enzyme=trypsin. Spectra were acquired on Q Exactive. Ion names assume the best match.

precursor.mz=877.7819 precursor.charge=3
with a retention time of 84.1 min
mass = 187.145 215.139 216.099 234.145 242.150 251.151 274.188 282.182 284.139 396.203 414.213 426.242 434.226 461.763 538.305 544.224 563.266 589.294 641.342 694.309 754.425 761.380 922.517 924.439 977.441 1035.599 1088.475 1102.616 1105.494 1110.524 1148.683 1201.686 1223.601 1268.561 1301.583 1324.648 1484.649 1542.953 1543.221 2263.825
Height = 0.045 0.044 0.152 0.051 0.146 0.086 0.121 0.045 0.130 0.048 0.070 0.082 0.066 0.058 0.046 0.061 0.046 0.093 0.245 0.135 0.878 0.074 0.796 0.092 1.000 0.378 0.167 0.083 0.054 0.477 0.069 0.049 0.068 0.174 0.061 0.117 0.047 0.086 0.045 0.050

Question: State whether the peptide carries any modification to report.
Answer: Negative.

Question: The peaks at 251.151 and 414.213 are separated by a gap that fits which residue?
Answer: The match is tyrosine (Y): gap 163.062, residue mass 163.063.

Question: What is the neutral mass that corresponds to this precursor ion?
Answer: 2630.324 Da. Working: subtract the proton mass 1.00728 from the m/z, then multiply by 3.

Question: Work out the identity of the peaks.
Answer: int SQ 216.099, y2 234.145, b2 251.151, int LPA 282.182, int PW 284.139, b3-H2O 396.203, b3 414.213, b7^2 426.242, y4 434.226, b8^2 461.763, int PWME 544.224, y5 563.266, b5 641.342, y6 694.309, b6 754.425, b8 922.517, y8 977.441, b9 1035.599, y9-NH3 1088.475, y9 1105.494, b10 1148.683, y10 1268.561

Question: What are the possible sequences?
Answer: HLYINLPAIISQYQPWMEEASK
Est. probability: 99%
Alternatives: none close

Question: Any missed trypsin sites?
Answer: None were missed.